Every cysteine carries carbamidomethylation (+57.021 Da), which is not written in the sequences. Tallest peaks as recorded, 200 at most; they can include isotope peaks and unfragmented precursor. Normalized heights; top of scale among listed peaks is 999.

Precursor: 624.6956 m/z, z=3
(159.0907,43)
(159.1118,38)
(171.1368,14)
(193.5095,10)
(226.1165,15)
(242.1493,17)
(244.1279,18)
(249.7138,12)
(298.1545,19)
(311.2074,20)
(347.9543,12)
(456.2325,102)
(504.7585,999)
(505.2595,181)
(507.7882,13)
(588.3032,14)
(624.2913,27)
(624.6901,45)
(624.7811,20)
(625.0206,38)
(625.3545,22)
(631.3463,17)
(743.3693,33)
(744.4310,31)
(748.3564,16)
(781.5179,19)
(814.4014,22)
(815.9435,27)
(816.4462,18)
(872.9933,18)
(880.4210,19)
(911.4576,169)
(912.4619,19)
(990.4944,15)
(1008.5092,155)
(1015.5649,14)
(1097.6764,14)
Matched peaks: immonium W 159.0907, y5 631.3463, y6 744.4310, y15++ 815.9435, y15++ M+1 816.4462, b10 1015.5649
Best match: KLAGWSITGTIIDKNVR
Match confidence: 0.90
Modifications: none; Cleavages seen: 4 of 16; Order taken from the database: K1-L2, A3-T10, D13-R17
Probable co-eluting peptide: AGLPPATYFAGGK/2 at m/z 625.33, with b3 242.1493, y7 743.3693, y9 911.4576, y10 1008.5092

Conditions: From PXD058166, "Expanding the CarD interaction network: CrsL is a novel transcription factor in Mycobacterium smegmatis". The sample was obtained from Mycolicibacterium smegmatis. The digestion used trypsin. The measurements used Orbitrap Fusion Lumos as the mass spectrometer and HCD for fragmentation.